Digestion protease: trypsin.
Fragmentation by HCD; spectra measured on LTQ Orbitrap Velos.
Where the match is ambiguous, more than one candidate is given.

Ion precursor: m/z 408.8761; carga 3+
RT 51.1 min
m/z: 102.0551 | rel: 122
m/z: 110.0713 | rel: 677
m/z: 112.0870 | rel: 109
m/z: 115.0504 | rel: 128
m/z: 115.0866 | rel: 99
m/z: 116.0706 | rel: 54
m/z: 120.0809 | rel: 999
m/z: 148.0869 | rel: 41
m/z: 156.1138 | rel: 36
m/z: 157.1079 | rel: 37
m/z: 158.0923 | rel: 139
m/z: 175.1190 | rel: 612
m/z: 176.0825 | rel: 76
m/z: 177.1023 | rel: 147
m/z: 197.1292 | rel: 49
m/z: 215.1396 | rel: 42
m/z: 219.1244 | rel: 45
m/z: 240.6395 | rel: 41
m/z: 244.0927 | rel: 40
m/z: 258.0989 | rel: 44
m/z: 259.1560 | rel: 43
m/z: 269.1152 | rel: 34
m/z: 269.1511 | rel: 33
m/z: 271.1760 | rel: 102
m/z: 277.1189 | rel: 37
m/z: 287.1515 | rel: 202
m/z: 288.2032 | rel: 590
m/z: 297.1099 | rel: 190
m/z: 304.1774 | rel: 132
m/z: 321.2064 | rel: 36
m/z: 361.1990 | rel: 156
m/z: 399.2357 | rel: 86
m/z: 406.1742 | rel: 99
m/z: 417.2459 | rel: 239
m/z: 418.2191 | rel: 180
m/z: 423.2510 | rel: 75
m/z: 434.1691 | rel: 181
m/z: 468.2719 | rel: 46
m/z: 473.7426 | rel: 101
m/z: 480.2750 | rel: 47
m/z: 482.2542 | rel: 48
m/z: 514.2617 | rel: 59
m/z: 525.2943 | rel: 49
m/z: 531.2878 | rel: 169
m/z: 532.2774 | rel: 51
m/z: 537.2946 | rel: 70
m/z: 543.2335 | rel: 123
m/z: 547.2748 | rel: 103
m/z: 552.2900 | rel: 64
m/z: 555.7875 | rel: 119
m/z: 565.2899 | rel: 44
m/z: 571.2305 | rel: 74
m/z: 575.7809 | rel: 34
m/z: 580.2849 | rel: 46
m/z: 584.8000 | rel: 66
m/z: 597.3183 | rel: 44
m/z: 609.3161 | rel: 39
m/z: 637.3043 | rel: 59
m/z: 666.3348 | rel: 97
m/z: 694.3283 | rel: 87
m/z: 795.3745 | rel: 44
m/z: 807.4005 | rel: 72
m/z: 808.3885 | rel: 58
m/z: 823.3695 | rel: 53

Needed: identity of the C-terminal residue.
Arginine, i.e. R.

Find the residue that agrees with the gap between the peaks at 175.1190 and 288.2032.
The step is 113.0842; leucine or isoleucine (L/I) has residue mass 113.0841 and matches it.

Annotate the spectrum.
y1 = 175.1190; y2 = 288.2032; y3 = 417.2459; y4 = 531.2878; y6 = 807.4005; y7^2+ = 482.2542; y8^2+ = 555.7875; b2 = 115.0504; b4 = 418.2191; b5 = 565.2899; b6 = 694.3283; y1-H2O = 157.1079; y1-NH3 = 158.0923; y2-NH3 = 271.1760; y3-H2O = 399.2357; y4-NH3 = 514.2617; y7-NH3^2+ = 473.7426; y9-NH3^2+ = 575.7809; b5-H2O = 547.2748; a5 = 537.2946; a6 = 666.3348; internal EN = 244.0927; internal FE = 277.1189; internal FR = 304.1774; internal GFR = 361.1990; internal FRFE = 580.2849; immonium E = 102.0551; immonium R-NH3 = 112.0870; immonium F = 120.0809

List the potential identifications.
GGFRFENEIR
Reliability: 0.99